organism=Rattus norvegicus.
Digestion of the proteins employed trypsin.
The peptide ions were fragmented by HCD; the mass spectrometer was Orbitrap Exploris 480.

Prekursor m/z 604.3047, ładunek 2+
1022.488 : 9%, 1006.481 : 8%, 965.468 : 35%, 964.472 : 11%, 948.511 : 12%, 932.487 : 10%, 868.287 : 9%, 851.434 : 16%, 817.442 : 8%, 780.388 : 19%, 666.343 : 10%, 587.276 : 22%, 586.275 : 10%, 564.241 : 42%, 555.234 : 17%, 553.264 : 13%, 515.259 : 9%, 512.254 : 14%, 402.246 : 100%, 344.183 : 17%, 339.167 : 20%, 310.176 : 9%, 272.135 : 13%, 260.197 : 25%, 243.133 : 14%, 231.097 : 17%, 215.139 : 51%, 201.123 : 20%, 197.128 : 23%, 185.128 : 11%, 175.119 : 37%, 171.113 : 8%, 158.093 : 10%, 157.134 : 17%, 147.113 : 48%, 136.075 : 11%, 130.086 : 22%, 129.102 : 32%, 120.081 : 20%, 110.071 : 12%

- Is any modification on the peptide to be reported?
  No modifications to list.

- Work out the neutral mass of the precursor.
  1206.595 Da, the result of (m/z minus 1.00728) times 2.

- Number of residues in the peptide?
  It contains 10 residues.

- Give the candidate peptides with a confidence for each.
  EINANINEYK (confidence 99%)

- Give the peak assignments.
  129.102 y1-H2O, 130.086 y1-NH3, 136.075 imm. Y, 147.113 y1, 215.139 a2, 243.133 b2, 310.176 y2, 339.167 b3-H2O, 553.264 y4, 666.343 y5, 780.388 y6, 851.434 y7, 965.468 y8

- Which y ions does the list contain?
  y1, y2, y4, y5, y6, y7 and y8.

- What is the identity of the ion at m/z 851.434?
  The ion y7 gives the peak at m/z 851.434; it corresponds to the last 7 residues (ANINEYK), charge 1+.